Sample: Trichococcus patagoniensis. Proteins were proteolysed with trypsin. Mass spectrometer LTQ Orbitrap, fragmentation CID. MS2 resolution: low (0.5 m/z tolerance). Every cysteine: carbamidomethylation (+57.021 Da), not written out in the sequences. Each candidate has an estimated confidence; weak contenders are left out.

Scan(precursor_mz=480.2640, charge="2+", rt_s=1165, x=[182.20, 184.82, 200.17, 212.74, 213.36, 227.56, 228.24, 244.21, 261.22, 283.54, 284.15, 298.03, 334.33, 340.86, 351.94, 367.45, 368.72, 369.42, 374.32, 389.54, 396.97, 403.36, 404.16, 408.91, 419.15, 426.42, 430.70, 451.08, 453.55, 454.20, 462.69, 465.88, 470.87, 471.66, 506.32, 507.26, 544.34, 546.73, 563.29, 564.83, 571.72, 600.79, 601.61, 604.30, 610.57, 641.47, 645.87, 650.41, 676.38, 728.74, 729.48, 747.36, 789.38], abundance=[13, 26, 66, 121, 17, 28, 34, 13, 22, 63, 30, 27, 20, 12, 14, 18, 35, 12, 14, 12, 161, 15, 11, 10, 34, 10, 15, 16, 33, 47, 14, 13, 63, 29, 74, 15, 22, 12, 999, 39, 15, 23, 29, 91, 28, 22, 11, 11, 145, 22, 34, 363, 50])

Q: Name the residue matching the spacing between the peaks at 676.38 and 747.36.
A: The residue mass of alanine (A) is 71.04, which matches the gap of 70.98.

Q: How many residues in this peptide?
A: 9 residues in total.

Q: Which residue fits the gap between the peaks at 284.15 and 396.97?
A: A residue mass of 113.08, that of leucine or isoleucine (L/I), matches the observed gap of 112.82.

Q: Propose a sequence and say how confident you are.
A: VLALGSEDR
Match confidence: almost certain, 99%
Also possible: n/a

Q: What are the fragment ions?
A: y5 (563.29), y7 (747.36), b4 (396.97), y6 (676.38), y4 (506.32), b5 (454.20), y3 (419.15), b3 (284.15), y4 13C (507.26)